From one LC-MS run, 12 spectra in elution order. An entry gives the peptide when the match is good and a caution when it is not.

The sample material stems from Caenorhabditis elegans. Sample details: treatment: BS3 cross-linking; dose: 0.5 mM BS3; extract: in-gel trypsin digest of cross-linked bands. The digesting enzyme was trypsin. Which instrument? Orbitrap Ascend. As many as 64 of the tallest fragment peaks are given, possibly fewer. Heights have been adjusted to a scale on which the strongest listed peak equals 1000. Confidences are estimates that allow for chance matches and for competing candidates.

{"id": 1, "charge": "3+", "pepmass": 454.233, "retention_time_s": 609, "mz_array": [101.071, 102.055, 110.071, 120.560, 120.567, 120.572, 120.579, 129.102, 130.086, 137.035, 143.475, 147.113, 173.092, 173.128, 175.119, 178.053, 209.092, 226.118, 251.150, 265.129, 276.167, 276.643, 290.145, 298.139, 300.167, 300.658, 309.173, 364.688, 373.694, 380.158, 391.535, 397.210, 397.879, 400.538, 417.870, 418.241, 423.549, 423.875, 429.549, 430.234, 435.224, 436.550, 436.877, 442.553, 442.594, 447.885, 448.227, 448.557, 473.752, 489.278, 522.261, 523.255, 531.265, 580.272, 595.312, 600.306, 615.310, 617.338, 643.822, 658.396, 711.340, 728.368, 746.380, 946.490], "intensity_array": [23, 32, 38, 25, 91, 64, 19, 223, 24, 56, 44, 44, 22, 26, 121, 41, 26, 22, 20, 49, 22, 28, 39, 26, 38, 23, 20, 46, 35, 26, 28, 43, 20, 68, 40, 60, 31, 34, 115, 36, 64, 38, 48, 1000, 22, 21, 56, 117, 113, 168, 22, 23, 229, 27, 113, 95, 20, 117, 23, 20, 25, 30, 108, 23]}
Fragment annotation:
- 531.265: y(9)^2
- 489.278: y(4)
- 175.119: y(1)
- 448.557: p-17^3
- 617.338: y(5)
- 595.312: y(10)^2
- 473.752: y(8)^2
- 746.380: y(6)
- 600.306: y(5)-17
- 418.241: y(3)
- 448.227: p-18^3
- 364.688: y(6)-18^2
- 397.210: y(10)^3
- 290.145: y(2)
- 300.167: b(2)
- 430.234: y(7)^2
- 373.694: y(6)^2
- 102.055: imm(E)
- 728.368: y(6)-18
- 300.658: y(5)-17^2
- 946.490: y(8)
- 101.071: imm(Q)
- 522.261: y(9)-18^2
- 309.173: y(5)^2
- 615.310: b(5)
Leading candidate: [Carbamidomethyl]-NKDSIEQAKDR - 0.85
Modified residues: carbamidomethylation on the N-terminus | Elemental formula: C54H93N19O22 | Monoisotopic mass: 1359.6743 Da | Protein match: Chromosome condensation protein dpy-27 (dpy-27, P48996) | Protein positions: 914-924 | Order not fixed by the main ion series: none

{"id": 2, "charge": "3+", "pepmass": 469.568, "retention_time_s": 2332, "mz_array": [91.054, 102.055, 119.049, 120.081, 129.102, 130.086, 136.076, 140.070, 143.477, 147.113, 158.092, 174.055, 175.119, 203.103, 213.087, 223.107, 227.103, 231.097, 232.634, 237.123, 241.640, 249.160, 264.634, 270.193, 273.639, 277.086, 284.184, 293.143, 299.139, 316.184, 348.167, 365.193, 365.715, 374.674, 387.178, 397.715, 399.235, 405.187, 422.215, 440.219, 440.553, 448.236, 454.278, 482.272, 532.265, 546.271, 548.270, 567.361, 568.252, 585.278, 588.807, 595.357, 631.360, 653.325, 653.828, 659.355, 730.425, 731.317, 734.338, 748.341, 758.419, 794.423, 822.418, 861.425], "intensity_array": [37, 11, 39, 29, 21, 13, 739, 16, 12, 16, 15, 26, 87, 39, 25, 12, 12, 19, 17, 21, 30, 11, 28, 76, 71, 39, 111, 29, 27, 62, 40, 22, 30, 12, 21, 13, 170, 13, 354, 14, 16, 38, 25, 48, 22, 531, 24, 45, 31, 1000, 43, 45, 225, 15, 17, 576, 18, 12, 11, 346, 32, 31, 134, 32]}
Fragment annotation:
- 585.278: y(4)
- 136.076: imm(Y)
- 659.355: b(5)
- 546.271: b(4)
- 422.215: y(3)
- 748.341: y(5)
- 631.360: a(5)
- 399.235: b(3)
- 822.418: b(6)
- 175.119: y(1)
- 270.193: b(2)
- 273.639: b(4)^2
- 482.272: b(4)-64
- 595.357: b(5)-64
- 348.167: y(2)-17
- 277.086: internal EM[Oxidation]
- 448.236: p-64^3
- 861.425: y(6)
- 758.419: b(6)-64
- 794.423: a(6)
- 568.252: y(4)-17
- 293.143: y(4)^2
- 264.634: b(4)-18^2
- 365.193: y(2)
- 158.092: y(1)-17
- 440.219: internal IYY
- 405.187: y(3)-17
- 374.674: y(5)^2
- 731.317: y(5)-17
- 102.055: imm(E)
Leading candidate: RLEM[Oxidation]IYYGW[Trp->Kynurenin]R - 0.90
Modified residues: oxidation on M4 and oxidation to kynurenine on W9 | Elemental formula: C64H95N17O17S | Monoisotopic mass: 1405.6813 Da | Protein match: Zinc finger protein sdc-3 (sdc-3, P34706) | Protein positions: 1981-1990 | Order not fixed by the main ion series: R1-L2

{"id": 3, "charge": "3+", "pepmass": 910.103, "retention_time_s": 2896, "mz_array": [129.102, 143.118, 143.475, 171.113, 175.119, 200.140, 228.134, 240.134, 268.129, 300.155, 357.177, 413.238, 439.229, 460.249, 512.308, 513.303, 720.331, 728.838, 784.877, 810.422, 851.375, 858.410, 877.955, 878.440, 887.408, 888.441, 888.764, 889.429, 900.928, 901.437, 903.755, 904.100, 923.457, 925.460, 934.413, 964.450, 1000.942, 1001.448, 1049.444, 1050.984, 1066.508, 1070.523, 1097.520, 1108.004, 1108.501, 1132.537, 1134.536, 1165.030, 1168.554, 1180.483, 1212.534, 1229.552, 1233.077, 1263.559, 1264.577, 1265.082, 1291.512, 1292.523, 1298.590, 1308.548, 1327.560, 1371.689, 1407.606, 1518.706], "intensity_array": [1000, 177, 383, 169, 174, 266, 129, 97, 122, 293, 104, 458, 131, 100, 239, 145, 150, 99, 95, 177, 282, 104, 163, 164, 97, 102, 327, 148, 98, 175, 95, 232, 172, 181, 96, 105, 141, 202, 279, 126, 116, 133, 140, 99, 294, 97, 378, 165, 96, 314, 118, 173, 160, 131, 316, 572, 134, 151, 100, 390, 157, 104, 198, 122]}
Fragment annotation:
- 129.102: y(1)-18
- 1265.082: y(22)^2 isotope
- 1134.536: b(20)^2
- 1264.577: y(22)^2
- 1108.501: y(19)^2 isotope
- 851.375: y(7)
- 200.140: b(2)
- 904.100: p-17^3
- 1001.448: y(17)^2 isotope
- 925.460: b(9)-18
- 1327.560: y(11)
- 720.331: y(6)
- 513.303: b(5)
- 1000.942: y(17)^2
- 1263.559: y(11)-64
- 1212.534: y(10)
- 964.450: y(8)
- 460.249: y(4)
- 1108.004: y(19)^2
- 784.877: y(13)^2
- 903.755: p-18^3
Leading candidate: AKAELDVSESELKDM[Oxidation]TIMMEQGQK picked at isotope +1 - 0.90
Modified residues: oxidation on M15 | Elemental formula: C112H191N29O43S3 | Monoisotopic mass: 2726.2813 Da | Protein match: Chromosome condensation protein dpy-27 (dpy-27, P48996) | Protein positions: 504-527 | Order not fixed by the main ion series: A1-K2, A3-L5, D6-V7, S8-E11, L12-K13, M15-T16, M19-E20, Q21-K24

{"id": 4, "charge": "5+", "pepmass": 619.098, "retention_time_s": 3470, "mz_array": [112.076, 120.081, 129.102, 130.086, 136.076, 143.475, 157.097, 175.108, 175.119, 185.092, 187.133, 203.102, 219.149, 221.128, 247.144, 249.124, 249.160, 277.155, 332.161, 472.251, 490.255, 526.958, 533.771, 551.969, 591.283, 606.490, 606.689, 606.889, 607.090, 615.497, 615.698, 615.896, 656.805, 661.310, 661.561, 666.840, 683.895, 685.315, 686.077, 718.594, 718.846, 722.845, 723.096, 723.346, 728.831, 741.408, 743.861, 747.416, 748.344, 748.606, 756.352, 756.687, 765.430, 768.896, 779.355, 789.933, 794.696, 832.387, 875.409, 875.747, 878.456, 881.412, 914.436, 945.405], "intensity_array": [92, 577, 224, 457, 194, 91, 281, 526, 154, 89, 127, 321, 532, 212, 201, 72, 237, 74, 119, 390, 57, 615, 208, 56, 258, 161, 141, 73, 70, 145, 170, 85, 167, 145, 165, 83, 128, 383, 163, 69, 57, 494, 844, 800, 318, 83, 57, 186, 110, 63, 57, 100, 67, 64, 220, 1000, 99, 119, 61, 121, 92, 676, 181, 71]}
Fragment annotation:
- 881.412: y(23)^3
- 120.081: imm(F)
- 175.108: a(2)
- 472.251: y(4)
- 685.315: y(12)^2
- 203.102: b(2)
- 728.831: y(13)^2
- 591.283: y(10)^2
- 779.355: y(14)^2
- 533.771: y(9)^2
- 747.416: y(6)
- 914.436: y(24)^3
- 615.698: p-17^5 isotope
- 656.805: y(11)^2
- 175.119: y(1)
- 615.497: p-17^5
- 832.387: y(22)^3
- 332.161: b(3)-18
- 756.687: y(20)^3 isotope
- 794.696: y(21)^3
- 878.456: y(7)
- 185.092: b(2)-18
- 615.896: p-17^5 2nd isotope
- 490.255: y(8)^2
- 756.352: y(20)^3
Leading candidate: TTFVFLDHLKDTDTSGMDSTMKFPAER picked at isotope +1 - 0.99
Modified residues: none | Elemental formula: C135H208N34O45S2 | Monoisotopic mass: 3089.4474 Da | Protein match: Chromosome condensation protein dpy-27 (dpy-27, P48996) | Protein positions: 675-701 | Order not fixed by the main ion series: H8-D13, K22-F23, P24-E26

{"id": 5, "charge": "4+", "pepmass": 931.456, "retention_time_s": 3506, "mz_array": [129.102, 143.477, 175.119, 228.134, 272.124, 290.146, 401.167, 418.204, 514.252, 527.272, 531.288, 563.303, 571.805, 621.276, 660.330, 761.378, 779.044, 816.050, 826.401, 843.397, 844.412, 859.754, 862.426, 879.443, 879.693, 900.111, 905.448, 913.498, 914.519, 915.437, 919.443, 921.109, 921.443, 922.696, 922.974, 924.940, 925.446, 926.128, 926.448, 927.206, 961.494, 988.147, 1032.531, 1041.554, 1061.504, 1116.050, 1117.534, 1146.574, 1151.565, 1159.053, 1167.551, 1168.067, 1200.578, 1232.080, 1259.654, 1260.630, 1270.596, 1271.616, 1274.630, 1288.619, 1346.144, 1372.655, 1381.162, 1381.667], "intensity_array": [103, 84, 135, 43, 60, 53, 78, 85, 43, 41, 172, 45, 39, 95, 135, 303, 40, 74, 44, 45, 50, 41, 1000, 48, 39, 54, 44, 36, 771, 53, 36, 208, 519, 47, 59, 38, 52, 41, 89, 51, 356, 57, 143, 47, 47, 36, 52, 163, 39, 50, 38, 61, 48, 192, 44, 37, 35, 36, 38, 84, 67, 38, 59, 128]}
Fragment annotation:
- 862.426: y(7)
- 921.443: b(24)^3
- 961.494: y(8)
- 761.378: y(6)
- 531.288: y(4)
- 1146.574: y(10)
- 1032.531: y(9)
- 660.330: y(5)
- 175.119: y(1)
- 1381.667: b(24)^2
- 418.204: y(3)
- 1346.144: b(23)^2
- 988.147: b(26)^3
- 290.146: y(2)
- 925.446: b(16)^2 isotope
- 1117.534: b(19)^2
- 927.206: p-17^4
- 844.412: y(7)-18
- 1159.053: b(20)-18^2
- 1259.654: y(11)
- 228.134: internal NI
- 859.754: b(22)^3
- 779.044: b(20)^3
- 1151.565: y(20)^2
- 1372.655: b(24)-18^2
- 924.940: b(16)^2
- 1274.630: b(11)
- 1116.050: y(19)^2
Leading candidate: VDELK[Carboxymethyl]GTLQTMM[Oxidation]AENIRDNTELNAVTTELQDR - 0.60 or VDELK[Carboxymethyl]GTLQTM[Oxidation]MAENIRDNTELNAVTTELQDR - 0.10

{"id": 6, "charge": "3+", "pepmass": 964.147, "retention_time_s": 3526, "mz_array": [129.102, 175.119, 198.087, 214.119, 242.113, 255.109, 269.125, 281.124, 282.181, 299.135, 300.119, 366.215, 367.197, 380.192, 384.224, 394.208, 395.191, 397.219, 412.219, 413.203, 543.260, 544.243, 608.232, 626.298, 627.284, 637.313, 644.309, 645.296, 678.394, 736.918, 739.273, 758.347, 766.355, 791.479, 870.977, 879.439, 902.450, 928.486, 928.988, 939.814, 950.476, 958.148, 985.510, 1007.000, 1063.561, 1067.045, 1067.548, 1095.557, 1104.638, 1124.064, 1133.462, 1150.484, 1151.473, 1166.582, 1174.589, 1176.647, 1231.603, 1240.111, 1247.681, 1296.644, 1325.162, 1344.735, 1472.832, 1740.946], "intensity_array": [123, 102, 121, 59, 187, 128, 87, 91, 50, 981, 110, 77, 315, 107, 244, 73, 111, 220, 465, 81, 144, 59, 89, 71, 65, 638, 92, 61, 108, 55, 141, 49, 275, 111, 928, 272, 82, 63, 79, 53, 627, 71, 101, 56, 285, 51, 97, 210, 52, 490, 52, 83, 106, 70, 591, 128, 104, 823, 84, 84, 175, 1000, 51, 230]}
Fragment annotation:
- 1344.735: y(12)
- 299.135: b(3)
- 870.977: y(16)^2
- 1240.111: y(23)^2
- 637.313: y(5)
- 950.476: y(8)
- 1174.589: y(22)^2
- 1124.064: y(21)^2
- 412.219: b(4)
- 1063.561: y(9)
- 766.355: y(6)
- 879.439: y(7)
- 384.224: a(4)
- 1740.946: y(16)
- 397.219: internal PGNK
- 1095.557: y(20)^2
- 242.113: b(2)
- 1325.162: y(25)^2
- 543.260: b(5)
- 1176.647: y(10)
- 395.191: b(4)-17
- 1231.603: y(23)-17^2
- 175.119: y(1)
- 985.510: y(18)^2
- 1067.548: y(19)^2 isotope
- 644.309: b(6)
- 281.124: b(3)-18
- 269.125: internal PGN
- 1296.644: y(24)^2
- 1247.681: y(11)
- 1150.484: b(11)
- 928.988: y(17)^2 isotope
- 394.208: b(4)-18
- 958.148: p-18^3
- 626.298: b(6)-18
- 627.284: b(6)-17
- 928.486: y(17)^2
- 214.119: a(2)
- 736.918: y(13)^2
- 1133.462: b(11)-17
- 1472.832: y(13)
- 1067.045: y(19)^2
- 282.181: internal PAL
- 758.347: b(8)
Leading candidate: [Delta:H(2)C(2)]-TNGIMTGGYNDPGNKPALIALEPMYAR - 0.70

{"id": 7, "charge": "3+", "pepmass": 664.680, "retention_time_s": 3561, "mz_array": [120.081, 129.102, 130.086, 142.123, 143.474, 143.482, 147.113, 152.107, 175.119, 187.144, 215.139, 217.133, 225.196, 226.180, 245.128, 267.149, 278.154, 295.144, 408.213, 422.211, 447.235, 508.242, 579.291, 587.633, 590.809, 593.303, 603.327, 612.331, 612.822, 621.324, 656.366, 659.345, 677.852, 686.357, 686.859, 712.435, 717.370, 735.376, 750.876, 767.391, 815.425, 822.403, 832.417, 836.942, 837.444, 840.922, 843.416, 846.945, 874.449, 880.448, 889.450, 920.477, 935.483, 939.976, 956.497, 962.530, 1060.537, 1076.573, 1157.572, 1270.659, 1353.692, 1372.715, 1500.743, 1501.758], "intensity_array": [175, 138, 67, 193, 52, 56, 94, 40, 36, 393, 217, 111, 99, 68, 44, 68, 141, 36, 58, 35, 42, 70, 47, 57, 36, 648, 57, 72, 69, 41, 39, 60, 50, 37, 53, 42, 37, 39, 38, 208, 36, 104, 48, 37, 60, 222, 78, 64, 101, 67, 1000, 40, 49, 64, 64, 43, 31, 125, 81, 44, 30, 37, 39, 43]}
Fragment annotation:
- 889.450: y(15)^2
- 593.303: y(15)^3
- 187.144: a(2)
- 840.922: y(14)^2
- 215.139: b(2)
- 767.391: y(13)^2
- 120.081: imm(F)
- 278.154: y(2)
- 129.102: y(1)-18
- 217.133: internal PF-28
- 822.403: y(7)
- 147.113: y(1)
- 508.242: y(4)
- 880.448: y(15)-18^2
- 130.086: y(1)-17
- 939.976: y(16)^2
- 686.859: b(12)^2 isotope
- 935.483: y(8)
- 832.417: y(14)-17^2
- 245.128: internal PF
- 621.324: y(5)
- 735.376: y(6)
- 686.357: b(12)^2
- 1353.692: b(12)-18
Leading candidate: ITPFTFH[Carbamidomethyl]GVISNITEMK - 0.70

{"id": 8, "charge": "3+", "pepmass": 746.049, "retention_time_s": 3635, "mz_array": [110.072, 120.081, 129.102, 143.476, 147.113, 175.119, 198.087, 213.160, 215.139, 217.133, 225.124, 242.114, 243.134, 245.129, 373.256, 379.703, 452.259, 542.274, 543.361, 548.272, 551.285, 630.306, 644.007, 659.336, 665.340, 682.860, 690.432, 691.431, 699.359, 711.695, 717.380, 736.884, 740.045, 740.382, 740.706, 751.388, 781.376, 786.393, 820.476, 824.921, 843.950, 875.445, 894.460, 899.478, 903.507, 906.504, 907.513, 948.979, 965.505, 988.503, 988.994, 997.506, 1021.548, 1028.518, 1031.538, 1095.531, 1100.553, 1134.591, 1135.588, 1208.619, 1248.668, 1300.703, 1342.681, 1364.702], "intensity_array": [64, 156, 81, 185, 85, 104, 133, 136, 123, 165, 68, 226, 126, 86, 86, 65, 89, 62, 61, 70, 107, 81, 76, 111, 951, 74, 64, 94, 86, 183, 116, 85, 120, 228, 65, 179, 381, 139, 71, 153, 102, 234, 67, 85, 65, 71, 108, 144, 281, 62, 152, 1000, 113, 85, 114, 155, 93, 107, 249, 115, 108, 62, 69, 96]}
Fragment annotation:
- 997.506: y(17)^2
- 665.340: y(17)^3
- 781.376: y(6)
- 965.505: y(17)-64^2
- 875.445: y(15)^2
- 740.382: p-18^3 isotope
- 751.388: y(13)^2
- 217.133: internal PF-28
- 120.081: imm(F)
- 1095.531: y(9)
- 824.921: y(14)^2
- 988.994: y(17)-17^2
- 948.979: y(16)^2
- 213.160: internal VI
- 243.134: b(2)
- 215.139: a(2)
- 740.045: p-18^3
- 717.380: y(6)-64
- 1208.619: y(10)
- 1031.538: y(9)-64
- 551.285: y(4)
- 1364.702: y(12)
- 245.129: internal PF
- 1028.518: b(9)
- 147.113: y(1)
- 630.306: internal PFTFH
- 129.102: y(1)-18
- 682.860: y(12)^2
- 548.272: y(9)^2
- 1342.681: b(12)
- 225.124: b(2)-18
- 894.460: y(7)
- 110.072: imm(H)
- 1300.703: y(12)-64
- 988.503: y(17)-18^2
Leading candidate: [Formyl]-ITPFTFHGVISNITEM[Oxidation]KEK - 0.45 or IT[Formyl]PFTFHGVISNITEM[Oxidation]KEK - 0.40
Protein match: Zinc finger protein sdc-3 (sdc-3, P34706) | Protein positions: 1910-1928

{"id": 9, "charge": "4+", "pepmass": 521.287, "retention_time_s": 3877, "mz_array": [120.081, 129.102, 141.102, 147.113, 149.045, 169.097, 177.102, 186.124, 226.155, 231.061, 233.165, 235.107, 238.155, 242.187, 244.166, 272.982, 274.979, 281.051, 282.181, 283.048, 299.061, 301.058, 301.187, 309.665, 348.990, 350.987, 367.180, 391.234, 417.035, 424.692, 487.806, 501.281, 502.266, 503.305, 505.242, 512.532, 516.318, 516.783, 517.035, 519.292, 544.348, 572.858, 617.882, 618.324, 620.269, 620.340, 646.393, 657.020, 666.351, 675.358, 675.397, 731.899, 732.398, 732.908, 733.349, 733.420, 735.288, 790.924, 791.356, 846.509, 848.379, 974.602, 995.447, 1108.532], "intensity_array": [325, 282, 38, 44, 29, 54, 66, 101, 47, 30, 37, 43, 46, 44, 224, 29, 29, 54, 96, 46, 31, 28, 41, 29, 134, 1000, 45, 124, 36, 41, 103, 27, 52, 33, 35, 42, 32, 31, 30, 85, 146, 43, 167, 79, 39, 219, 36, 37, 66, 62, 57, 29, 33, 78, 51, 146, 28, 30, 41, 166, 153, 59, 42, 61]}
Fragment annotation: nothing assigned
Leading candidate: no reliable match

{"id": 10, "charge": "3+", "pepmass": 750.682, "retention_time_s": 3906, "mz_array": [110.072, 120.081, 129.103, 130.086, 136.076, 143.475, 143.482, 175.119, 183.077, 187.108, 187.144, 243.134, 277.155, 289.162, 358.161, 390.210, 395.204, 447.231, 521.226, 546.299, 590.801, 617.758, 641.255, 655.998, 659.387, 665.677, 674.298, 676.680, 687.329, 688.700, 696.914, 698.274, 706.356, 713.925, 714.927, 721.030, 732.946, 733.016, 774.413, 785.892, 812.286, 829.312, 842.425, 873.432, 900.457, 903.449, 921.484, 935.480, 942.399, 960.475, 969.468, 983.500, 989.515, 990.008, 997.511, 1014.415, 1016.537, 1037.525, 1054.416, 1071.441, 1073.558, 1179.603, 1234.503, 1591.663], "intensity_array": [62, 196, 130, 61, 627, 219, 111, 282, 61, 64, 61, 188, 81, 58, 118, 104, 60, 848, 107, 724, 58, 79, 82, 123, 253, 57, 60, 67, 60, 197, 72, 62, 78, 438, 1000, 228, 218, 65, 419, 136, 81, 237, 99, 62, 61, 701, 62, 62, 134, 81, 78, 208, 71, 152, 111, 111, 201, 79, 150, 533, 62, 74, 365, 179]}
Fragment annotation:
- 447.231: y(4)
- 546.299: y(5)
- 903.449: y(8)
- 136.076: imm(Y)
- 1071.441: b(9)
- 774.413: y(7)
- 1234.503: b(10)
- 175.119: y(1)
- 659.387: y(6)
- 829.312: b(7)
- 1016.537: y(9)
- 243.134: internal LE
- 1591.663: b(13)
- 1054.416: b(9)-17
- 942.399: b(8)
- 358.161: internal IED
- 521.226: internal YIED
- 390.210: y(3)
- 641.255: b(5)
- 812.286: b(7)-17
- 277.155: internal YI
- 1179.603: y(10)
- 698.274: b(6)
- 289.162: y(2)
Leading candidate: NPNE[Carbamidomethyl]EGMLEYIEDIVGTNR - 0.30 or NPNEE[Carbamidomethyl]GMLEYIEDIVGTNR - 0.30 or [Carbamidomethyl]-NPNEEGMLEYIEDIVGTNR - 0.05

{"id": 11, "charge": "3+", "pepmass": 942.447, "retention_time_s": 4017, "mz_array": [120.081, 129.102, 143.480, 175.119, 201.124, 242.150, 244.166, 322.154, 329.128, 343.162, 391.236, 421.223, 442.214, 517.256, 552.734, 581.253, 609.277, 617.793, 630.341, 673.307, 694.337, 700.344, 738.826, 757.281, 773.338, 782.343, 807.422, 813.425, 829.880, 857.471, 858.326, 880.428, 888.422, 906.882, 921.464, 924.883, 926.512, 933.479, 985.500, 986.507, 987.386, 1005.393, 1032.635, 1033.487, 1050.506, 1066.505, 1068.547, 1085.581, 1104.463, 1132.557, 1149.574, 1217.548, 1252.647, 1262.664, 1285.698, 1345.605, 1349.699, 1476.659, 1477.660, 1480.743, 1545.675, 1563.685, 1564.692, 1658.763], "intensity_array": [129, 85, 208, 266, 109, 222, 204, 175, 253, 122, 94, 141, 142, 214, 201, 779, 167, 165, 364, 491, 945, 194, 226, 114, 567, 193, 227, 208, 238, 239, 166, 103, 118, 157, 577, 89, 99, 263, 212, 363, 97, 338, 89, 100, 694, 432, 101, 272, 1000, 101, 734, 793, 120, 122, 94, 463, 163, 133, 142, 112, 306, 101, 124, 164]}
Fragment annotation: nothing assigned
Leading candidate: unassigned

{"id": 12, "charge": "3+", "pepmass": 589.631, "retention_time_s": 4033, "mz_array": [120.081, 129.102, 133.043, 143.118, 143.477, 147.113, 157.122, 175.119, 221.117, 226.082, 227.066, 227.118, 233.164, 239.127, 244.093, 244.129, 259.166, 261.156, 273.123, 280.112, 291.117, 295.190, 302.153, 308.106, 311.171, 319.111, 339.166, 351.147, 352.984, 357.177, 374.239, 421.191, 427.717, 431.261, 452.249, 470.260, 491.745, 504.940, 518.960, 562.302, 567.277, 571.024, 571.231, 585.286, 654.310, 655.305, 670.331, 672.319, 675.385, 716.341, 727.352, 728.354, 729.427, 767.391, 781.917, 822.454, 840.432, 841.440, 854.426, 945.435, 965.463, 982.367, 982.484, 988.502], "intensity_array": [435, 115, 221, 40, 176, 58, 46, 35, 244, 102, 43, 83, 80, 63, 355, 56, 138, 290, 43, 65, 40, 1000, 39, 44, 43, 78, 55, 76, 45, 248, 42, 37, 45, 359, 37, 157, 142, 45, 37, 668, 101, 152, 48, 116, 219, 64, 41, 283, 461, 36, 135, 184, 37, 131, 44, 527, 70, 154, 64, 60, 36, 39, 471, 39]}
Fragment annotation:
- 562.302: y(5)
- 822.454: y(7)
- 982.484: y(8)
- 675.385: y(6)
- 120.081: imm(F)
- 431.261: y(4)
- 244.093: b(2)
- 261.156: y(2)
- 672.319: b(6)
- 357.177: b(3)
- 133.043: imm(C(cam))
- 654.310: b(6)-18
- 470.260: b(4)
- 491.745: y(8)^2
- 767.391: b(7)-18
- 585.286: b(5)
- 129.102: y(1)-18
- 226.082: b(2)-18
- 567.277: b(5)-18
- 280.112: internal C[Carbamidomethyl]F-28
- 945.435: b(8)
- 147.113: y(1)
- 244.129: y(2)-17
- 339.166: b(3)-18
- 308.106: internal C[Carbamidomethyl]F
- 227.066: b(2)-17
- 374.239: y(3)
- 302.153: internal IMG
- 452.249: b(4)-18
- 421.191: internal IC[Carbamidomethyl]F
- 965.463: y(8)-17
Leading candidate: [Acetyl]-SNILDSIC[Carbamidomethyl]FIMGINK - 0.75